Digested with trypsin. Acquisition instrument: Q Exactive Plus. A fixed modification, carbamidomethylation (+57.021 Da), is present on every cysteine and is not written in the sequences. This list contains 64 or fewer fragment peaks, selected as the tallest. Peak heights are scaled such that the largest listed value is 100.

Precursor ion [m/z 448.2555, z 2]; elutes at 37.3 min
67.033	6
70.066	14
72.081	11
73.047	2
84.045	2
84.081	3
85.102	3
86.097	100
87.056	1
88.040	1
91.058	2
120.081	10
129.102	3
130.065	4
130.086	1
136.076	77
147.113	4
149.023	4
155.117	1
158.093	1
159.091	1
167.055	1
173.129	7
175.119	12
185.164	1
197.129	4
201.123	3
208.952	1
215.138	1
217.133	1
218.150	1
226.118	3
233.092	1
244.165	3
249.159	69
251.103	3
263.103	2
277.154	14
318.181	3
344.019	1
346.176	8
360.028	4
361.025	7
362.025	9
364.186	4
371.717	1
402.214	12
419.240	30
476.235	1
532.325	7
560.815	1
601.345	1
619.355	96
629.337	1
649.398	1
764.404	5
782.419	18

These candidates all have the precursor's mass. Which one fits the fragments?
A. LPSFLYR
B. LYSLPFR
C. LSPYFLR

B.

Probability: 98%
Fragment annotation:
mz,ion
175.119,y1 +R
419.240,y3 +PF
532.325,y4 +L
619.355,y5 +S
782.419,y6 +Y
277.154,b2 +LY
364.186,b3 +S
158.093,y1-NH3
402.214,y3-NH3
601.345,y5-H2O
764.404,y6-H2O
346.176,b3-H2O
249.159,a2
173.129,int. SL-CO
201.123,int. SL
233.092,int. YS-H2O
251.103,int. YS
70.066,immonium P
86.097,immonium L/I
120.081,immonium F
136.076,immonium Y